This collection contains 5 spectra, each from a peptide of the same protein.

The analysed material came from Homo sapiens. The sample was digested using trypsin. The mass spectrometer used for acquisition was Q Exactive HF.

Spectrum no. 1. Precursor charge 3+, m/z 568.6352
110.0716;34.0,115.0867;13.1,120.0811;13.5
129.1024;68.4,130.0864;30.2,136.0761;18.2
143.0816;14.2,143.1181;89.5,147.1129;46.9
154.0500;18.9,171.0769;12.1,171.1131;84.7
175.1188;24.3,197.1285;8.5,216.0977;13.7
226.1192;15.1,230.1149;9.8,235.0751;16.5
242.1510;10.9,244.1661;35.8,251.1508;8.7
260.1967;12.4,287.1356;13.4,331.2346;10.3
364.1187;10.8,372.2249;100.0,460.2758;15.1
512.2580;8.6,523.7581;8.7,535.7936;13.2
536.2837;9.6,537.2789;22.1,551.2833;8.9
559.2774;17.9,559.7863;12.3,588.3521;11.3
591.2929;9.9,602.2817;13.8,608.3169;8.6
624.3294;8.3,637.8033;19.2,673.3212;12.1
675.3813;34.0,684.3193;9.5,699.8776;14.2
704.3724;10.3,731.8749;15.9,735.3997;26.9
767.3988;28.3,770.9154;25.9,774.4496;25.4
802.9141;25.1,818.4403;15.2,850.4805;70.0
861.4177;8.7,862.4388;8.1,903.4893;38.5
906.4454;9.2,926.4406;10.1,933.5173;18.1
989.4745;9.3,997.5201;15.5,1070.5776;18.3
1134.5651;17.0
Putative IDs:
1. VAASQIHM(+15.99)PGHVEALK: 99%
Peak assignments:
110.0716;34.0 "immonium H",115.0867;13.1 "unassigned",120.0811;13.5 "unassigned"
129.1024;68.4 "y1-H2O",130.0864;30.2 "y1-NH3",136.0761;18.2 "unassigned"
143.0816;14.2 "unassigned",143.1181;89.5 "a2",147.1129;46.9 "y1"
154.0500;18.9 "unassigned",171.0769;12.1 "unassigned",171.1131;84.7 "b2"
175.1188;24.3 "unassigned",197.1285;8.5 "unassigned",216.0977;13.7 "unassigned"
226.1192;15.1 "unassigned",230.1149;9.8 "int(AAS)",235.0751;16.5 "unassigned"
242.1510;10.9 "b3",244.1661;35.8 "unassigned",251.1508;8.7 "unassigned"
260.1967;12.4 "y2",287.1356;13.4 "int(ASQ)",331.2346;10.3 "y3"
364.1187;10.8 "unassigned",372.2249;100.0 "unassigned",460.2758;15.1 "y4"
512.2580;8.6 "unassigned",523.7581;8.7 "unassigned",535.7936;13.2 "unassigned"
536.2837;9.6 "unassigned",537.2789;22.1 "unassigned",551.2833;8.9 "unassigned"
559.2774;17.9 "y10-NH3++",559.7863;12.3 "unassigned",588.3521;11.3 "unassigned"
591.2929;9.9 "int(PGHVEA)",602.2817;13.8 "unassigned",608.3169;8.6 "unassigned"
624.3294;8.3 "y11++",637.8033;19.2 "unassigned",673.3212;12.1 "unassigned"
675.3813;34.0 "unassigned",684.3193;9.5 "unassigned",699.8776;14.2 "y13-CH4SO++"
704.3724;10.3 "unassigned",731.8749;15.9 "y13++",735.3997;26.9 "y14-CH4SO++"
767.3988;28.3 "y14++",770.9154;25.9 "y15-CH4SO++",774.4496;25.4 "unassigned"
802.9141;25.1 "y15++",818.4403;15.2 "unassigned",850.4805;70.0 "y8"
861.4177;8.7 "unassigned",862.4388;8.1 "unassigned",903.4893;38.5 "unassigned"
906.4454;9.2 "unassigned",926.4406;10.1 "unassigned",933.5173;18.1 "y9-CH4SO"
989.4745;9.3 "unassigned",997.5201;15.5 "y9",1070.5776;18.3 "y10-CH4SO"
1134.5651;17.0 "y10"

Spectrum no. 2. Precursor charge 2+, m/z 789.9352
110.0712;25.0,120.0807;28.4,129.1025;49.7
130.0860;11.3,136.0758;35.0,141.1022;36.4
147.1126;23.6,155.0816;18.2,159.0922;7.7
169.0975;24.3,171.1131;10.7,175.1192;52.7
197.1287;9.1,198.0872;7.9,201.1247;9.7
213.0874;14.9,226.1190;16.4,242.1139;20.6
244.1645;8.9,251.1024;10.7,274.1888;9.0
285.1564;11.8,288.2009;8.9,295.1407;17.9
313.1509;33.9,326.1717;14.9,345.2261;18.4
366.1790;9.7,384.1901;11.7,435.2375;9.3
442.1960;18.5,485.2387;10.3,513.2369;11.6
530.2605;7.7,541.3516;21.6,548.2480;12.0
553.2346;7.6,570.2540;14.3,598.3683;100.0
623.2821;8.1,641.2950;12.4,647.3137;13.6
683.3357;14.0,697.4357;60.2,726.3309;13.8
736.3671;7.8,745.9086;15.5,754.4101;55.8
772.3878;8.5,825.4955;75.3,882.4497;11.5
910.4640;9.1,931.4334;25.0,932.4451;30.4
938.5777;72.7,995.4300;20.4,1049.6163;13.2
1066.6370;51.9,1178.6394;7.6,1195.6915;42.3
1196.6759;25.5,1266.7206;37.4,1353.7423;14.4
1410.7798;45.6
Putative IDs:
1. APGSAEQLQVGPVAVR: 99%
Peak assignments:
110.0712;25.0 "unassigned",120.0807;28.4 "unassigned",129.1025;49.7 "unassigned"
130.0860;11.3 "unassigned",136.0758;35.0 "unassigned",141.1022;36.4 "a2"
147.1126;23.6 "unassigned",155.0816;18.2 "int(PG)",159.0922;7.7 "unassigned"
169.0975;24.3 "b2",171.1131;10.7 "int(VA)",175.1192;52.7 "y1"
197.1287;9.1 "int(PV)",198.0872;7.9 "unassigned",201.1247;9.7 "unassigned"
213.0874;14.9 "unassigned",226.1190;16.4 "b3",242.1139;20.6 "int(PGS)"
244.1645;8.9 "unassigned",251.1024;10.7 "unassigned",274.1888;9.0 "y2"
285.1564;11.8 "a4",288.2009;8.9 "unassigned",295.1407;17.9 "b4-H2O"
313.1509;33.9 "b4",326.1717;14.9 "unassigned",345.2261;18.4 "y3"
366.1790;9.7 "b5-H2O",384.1901;11.7 "b5",435.2375;9.3 "unassigned"
442.1960;18.5 "int(PGSAE)",485.2387;10.3 "a6",513.2369;11.6 "b6"
530.2605;7.7 "unassigned",541.3516;21.6 "y5",548.2480;12.0 "unassigned"
553.2346;7.6 "unassigned",570.2540;14.3 "int(PGSAEQ)",598.3683;100.0 "y6"
623.2821;8.1 "b7-H2O",641.2950;12.4 "b7",647.3137;13.6 "unassigned"
683.3357;14.0 "unassigned",697.4357;60.2 "y7",726.3309;13.8 "unassigned"
736.3671;7.8 "b8-H2O",745.9086;15.5 "y15-NH3++",754.4101;55.8 "y15++"
772.3878;8.5 "unassigned",825.4955;75.3 "y8",882.4497;11.5 "unassigned"
910.4640;9.1 "unassigned",931.4334;25.0 "unassigned",932.4451;30.4 "unassigned"
938.5777;72.7 "y9",995.4300;20.4 "unassigned",1049.6163;13.2 "y10-NH3"
1066.6370;51.9 "y10",1178.6394;7.6 "y11-NH3",1195.6915;42.3 "y11"
1196.6759;25.5 "unassigned",1266.7206;37.4 "y12",1353.7423;14.4 "y13"
1410.7798;45.6 "y14"

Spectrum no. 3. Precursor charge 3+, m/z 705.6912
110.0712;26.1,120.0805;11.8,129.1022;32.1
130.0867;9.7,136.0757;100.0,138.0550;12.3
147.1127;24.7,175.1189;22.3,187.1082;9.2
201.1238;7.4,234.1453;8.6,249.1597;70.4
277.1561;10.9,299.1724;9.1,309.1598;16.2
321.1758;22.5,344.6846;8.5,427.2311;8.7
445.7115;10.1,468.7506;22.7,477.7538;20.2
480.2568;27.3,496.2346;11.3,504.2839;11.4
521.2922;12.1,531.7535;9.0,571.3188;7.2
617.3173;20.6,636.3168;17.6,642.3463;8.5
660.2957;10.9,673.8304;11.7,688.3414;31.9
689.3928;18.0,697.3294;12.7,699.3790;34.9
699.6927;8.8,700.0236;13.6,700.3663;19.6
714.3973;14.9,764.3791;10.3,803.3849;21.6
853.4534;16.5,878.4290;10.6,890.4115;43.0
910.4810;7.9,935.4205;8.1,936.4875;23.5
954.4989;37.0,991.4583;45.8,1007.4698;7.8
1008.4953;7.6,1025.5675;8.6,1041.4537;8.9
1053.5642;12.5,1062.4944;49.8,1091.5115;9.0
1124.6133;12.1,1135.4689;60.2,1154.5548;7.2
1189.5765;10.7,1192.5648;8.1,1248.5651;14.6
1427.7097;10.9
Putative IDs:
1. VSLRDQPGTVATSDAHGTFR: 99%
Peak assignments:
110.0712;26.1 "immonium H",120.0805;11.8 "immonium F",129.1022;32.1 "unassigned"
130.0867;9.7 "unassigned",136.0757;100.0 "unassigned",138.0550;12.3 "unassigned"
147.1127;24.7 "unassigned",175.1189;22.3 "y1",187.1082;9.2 "b2"
201.1238;7.4 "int(SL)",234.1453;8.6 "unassigned",249.1597;70.4 "unassigned"
277.1561;10.9 "b5-H2O++",299.1724;9.1 "unassigned",309.1598;16.2 "y5++"
321.1758;22.5 "unassigned",344.6846;8.5 "y6++",427.2311;8.7 "b8++"
445.7115;10.1 "y8++",468.7506;22.7 "b9-H2O++",477.7538;20.2 "b9++"
480.2568;27.3 "y4",496.2346;11.3 "y9++",504.2839;11.4 "unassigned"
521.2922;12.1 "unassigned",531.7535;9.0 "y10++",571.3188;7.2 "b5"
617.3173;20.6 "y5",636.3168;17.6 "unassigned",642.3463;8.5 "unassigned"
660.2957;10.9 "unassigned",673.8304;11.7 "unassigned",688.3414;31.9 "unassigned"
689.3928;18.0 "unassigned",697.3294;12.7 "unassigned",699.3790;34.9 "b6"
699.6927;8.8 "p-H2O+++",700.0236;13.6 "p-NH3+++",700.3663;19.6 "unassigned"
714.3973;14.9 "unassigned",764.3791;10.3 "unassigned",803.3849;21.6 "y7"
853.4534;16.5 "b8",878.4290;10.6 "unassigned",890.4115;43.0 "y8"
910.4810;7.9 "unassigned",935.4205;8.1 "unassigned",936.4875;23.5 "b9-H2O"
954.4989;37.0 "b9",991.4583;45.8 "y9",1007.4698;7.8 "unassigned"
1008.4953;7.6 "y19++",1025.5675;8.6 "a10",1041.4537;8.9 "unassigned"
1053.5642;12.5 "b10",1062.4944;49.8 "y10",1091.5115;9.0 "unassigned"
1124.6133;12.1 "b11",1135.4689;60.2 "unassigned",1154.5548;7.2 "unassigned"
1189.5765;10.7 "unassigned",1192.5648;8.1 "unassigned",1248.5651;14.6 "unassigned"
1427.7097;10.9 "b14"

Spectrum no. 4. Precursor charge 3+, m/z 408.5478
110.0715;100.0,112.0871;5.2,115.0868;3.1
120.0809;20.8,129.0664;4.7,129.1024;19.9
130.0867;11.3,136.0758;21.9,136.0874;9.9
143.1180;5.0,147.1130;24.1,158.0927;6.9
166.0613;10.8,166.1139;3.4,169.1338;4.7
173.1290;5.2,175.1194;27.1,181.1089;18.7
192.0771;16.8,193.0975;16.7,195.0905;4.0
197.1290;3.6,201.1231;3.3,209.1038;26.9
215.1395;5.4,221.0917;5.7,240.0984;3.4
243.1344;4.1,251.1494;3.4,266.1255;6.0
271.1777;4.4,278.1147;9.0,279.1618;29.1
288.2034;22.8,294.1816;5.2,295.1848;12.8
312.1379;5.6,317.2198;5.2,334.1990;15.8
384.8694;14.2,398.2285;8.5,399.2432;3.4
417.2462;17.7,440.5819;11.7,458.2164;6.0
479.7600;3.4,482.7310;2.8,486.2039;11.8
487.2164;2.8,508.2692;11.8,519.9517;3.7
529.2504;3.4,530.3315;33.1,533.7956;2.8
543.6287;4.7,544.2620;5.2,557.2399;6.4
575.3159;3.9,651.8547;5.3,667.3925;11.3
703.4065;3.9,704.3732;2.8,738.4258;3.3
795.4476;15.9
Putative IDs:
1. AHGYGAHLELR: 99%
Peak assignments:
110.0715;100.0 "immonium H",112.0871;5.2 "immonium R-NH3",115.0868;3.1 "unassigned"
120.0809;20.8 "unassigned",129.0664;4.7 "int(GA)",129.1024;19.9 "unassigned"
130.0867;11.3 "unassigned",136.0758;21.9 "immonium Y",136.0874;9.9 "unassigned"
143.1180;5.0 "unassigned",147.1130;24.1 "unassigned",158.0927;6.9 "y1-NH3"
166.0613;10.8 "unassigned",166.1139;3.4 "unassigned",169.1338;4.7 "unassigned"
173.1290;5.2 "unassigned",175.1194;27.1 "y1",181.1089;18.7 "a2"
192.0771;16.8 "unassigned",193.0975;16.7 "int(GY-CO)",195.0905;4.0 "unassigned"
197.1290;3.6 "unassigned",201.1231;3.3 "unassigned",209.1038;26.9 "b2"
215.1395;5.4 "int(LE-CO)",221.0917;5.7 "int(GY)",240.0984;3.4 "unassigned"
243.1344;4.1 "int(LE)",251.1494;3.4 "int(HL)",266.1255;6.0 "b3"
271.1777;4.4 "y2-NH3",278.1147;9.0 "int(GYG)",279.1618;29.1 "unassigned"
288.2034;22.8 "y2",294.1816;5.2 "unassigned",295.1848;12.8 "unassigned"
312.1379;5.6 "unassigned",317.2198;5.2 "unassigned",334.1990;15.8 "y5++"
384.8694;14.2 "y10+++",398.2285;8.5 "y7++",399.2432;3.4 "unassigned"
417.2462;17.7 "y3",440.5819;11.7 "unassigned",458.2164;6.0 "unassigned"
479.7600;3.4 "y8++",482.7310;2.8 "unassigned",486.2039;11.8 "unassigned"
487.2164;2.8 "unassigned",508.2692;11.8 "y9++",519.9517;3.7 "unassigned"
529.2504;3.4 "unassigned",530.3315;33.1 "y4",533.7956;2.8 "unassigned"
543.6287;4.7 "unassigned",544.2620;5.2 "unassigned",557.2399;6.4 "unassigned"
575.3159;3.9 "unassigned",651.8547;5.3 "unassigned",667.3925;11.3 "y5"
703.4065;3.9 "unassigned",704.3732;2.8 "unassigned",738.4258;3.3 "y6"
795.4476;15.9 "y7"

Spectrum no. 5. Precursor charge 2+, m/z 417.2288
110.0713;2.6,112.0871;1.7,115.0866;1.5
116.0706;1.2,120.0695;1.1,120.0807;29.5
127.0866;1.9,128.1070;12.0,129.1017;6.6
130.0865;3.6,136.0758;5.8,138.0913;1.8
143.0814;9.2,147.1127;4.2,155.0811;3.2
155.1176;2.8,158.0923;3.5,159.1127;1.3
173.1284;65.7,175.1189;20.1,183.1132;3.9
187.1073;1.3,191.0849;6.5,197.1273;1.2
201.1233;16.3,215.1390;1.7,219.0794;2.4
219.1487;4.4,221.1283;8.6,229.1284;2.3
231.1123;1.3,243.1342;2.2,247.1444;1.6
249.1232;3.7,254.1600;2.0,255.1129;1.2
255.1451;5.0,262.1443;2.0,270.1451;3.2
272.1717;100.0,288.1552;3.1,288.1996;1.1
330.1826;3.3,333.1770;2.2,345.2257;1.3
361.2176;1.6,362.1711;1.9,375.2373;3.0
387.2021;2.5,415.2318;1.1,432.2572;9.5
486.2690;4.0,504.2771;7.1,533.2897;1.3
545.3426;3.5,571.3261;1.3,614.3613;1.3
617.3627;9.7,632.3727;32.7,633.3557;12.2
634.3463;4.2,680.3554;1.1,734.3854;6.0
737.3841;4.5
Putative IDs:
1. VTFVDPR: 99%
Peak assignments:
110.0713;2.6 "unassigned",112.0871;1.7 "immonium R-NH3",115.0866;1.5 "unassigned"
116.0706;1.2 "unassigned",120.0695;1.1 "unassigned",120.0807;29.5 "immonium F"
127.0866;1.9 "unassigned",128.1070;12.0 "unassigned",129.1017;6.6 "unassigned"
130.0865;3.6 "unassigned",136.0758;5.8 "unassigned",138.0913;1.8 "unassigned"
143.0814;9.2 "unassigned",147.1127;4.2 "unassigned",155.0811;3.2 "unassigned"
155.1176;2.8 "unassigned",158.0923;3.5 "y1-NH3",159.1127;1.3 "unassigned"
173.1284;65.7 "a2",175.1189;20.1 "y1",183.1132;3.9 "b2-H2O"
187.1073;1.3 "unassigned",191.0849;6.5 "unassigned",197.1273;1.2 "unassigned"
201.1233;16.3 "b2",215.1390;1.7 "unassigned",219.0794;2.4 "unassigned"
219.1487;4.4 "int(FV-CO)",221.1283;8.6 "int(TF-CO)",229.1284;2.3 "unassigned"
231.1123;1.3 "int(TF-H2O)",243.1342;2.2 "unassigned",247.1444;1.6 "int(FV)"
249.1232;3.7 "int(TF)",254.1600;2.0 "y2-H2O",255.1129;1.2 "unassigned"
255.1451;5.0 "y2-NH3",262.1443;2.0 "unassigned",270.1451;3.2 "unassigned"
272.1717;100.0 "y2",288.1552;3.1 "unassigned",288.1996;1.1 "unassigned"
330.1826;3.3 "b3-H2O",333.1770;2.2 "unassigned",345.2257;1.3 "unassigned"
361.2176;1.6 "unassigned",362.1711;1.9 "int(FVD)",375.2373;3.0 "unassigned"
387.2021;2.5 "y3",415.2318;1.1 "unassigned",432.2572;9.5 "unassigned"
486.2690;4.0 "y4",504.2771;7.1 "unassigned",533.2897;1.3 "unassigned"
545.3426;3.5 "unassigned",571.3261;1.3 "unassigned",614.3613;1.3 "unassigned"
617.3627;9.7 "unassigned",632.3727;32.7 "unassigned",633.3557;12.2 "unassigned"
634.3463;4.2 "unassigned",680.3554;1.1 "unassigned",734.3854;6.0 "y6"
737.3841;4.5 "unassigned"

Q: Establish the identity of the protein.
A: Cartilage intermediate layer protein 2 (CILP2, Q8IUL8).

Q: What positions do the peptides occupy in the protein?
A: VSLRDQPGTVATSDAHGTFR (228-247), AHGYGAHLELR (337-347), VTFVDPR (607-613), APGSAEQLQVGPVAVR (649-664), VAASQIHMPGHVEALK (665-680).

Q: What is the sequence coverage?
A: 6%, that is 70 of 1156 residues.